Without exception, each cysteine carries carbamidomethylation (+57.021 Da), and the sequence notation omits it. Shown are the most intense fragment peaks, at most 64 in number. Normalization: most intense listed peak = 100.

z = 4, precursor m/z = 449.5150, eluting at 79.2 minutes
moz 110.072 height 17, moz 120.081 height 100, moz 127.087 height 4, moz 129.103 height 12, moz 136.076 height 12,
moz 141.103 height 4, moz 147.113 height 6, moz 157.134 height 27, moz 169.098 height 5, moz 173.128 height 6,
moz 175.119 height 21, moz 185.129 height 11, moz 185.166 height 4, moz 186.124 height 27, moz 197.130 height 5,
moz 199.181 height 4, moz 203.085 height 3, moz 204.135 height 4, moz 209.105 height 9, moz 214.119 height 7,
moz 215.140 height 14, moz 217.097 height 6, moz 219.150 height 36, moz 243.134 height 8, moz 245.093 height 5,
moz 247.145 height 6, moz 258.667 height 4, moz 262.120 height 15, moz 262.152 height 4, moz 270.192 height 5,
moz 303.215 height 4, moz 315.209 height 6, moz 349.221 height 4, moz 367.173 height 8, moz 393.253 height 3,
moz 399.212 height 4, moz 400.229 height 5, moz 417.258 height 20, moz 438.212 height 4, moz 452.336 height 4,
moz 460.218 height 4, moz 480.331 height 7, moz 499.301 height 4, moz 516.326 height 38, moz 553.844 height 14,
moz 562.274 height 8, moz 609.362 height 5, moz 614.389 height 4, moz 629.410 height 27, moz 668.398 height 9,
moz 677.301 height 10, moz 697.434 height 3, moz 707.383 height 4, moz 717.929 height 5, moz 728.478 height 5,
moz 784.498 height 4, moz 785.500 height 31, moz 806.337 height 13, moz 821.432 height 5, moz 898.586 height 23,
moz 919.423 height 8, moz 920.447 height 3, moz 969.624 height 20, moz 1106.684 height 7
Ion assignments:
175.119,y1
303.215,y2
417.258,y3
516.326,y4
258.667,y4++
629.410,y5
315.209,y5++
728.478,y6
785.500,y7
393.253,y7++
898.586,y8
969.624,y9
1106.684,y10
553.844,y10++
668.398,y12++
717.929,y13++
247.145,b2
400.229,y3-NH3
499.301,y4-NH3
609.362,y11-NH3++
219.150,a2
157.134,int. AL-CO
185.129,int. AL
186.124,int. NV-CO
209.105,int. HA
214.119,int. NV
262.120,int. FN
367.173,int. TQH
438.212,int. TQHA
110.072,imm. H
120.081,imm. F
Peptide call: VFNVTQHALGVIVNKR
Confidence: almost certain
PTMs: none | Intensity explained: 73% | Order taken from the database: V1-F2, T5-Q6

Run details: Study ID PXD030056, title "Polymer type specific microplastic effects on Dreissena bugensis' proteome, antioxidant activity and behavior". Sample species: Dreissena rostriformis bugensis. Recorded for this sample: material: digestive gland. Digestion was done with trypsin. Acquired on Q Exactive HF-X.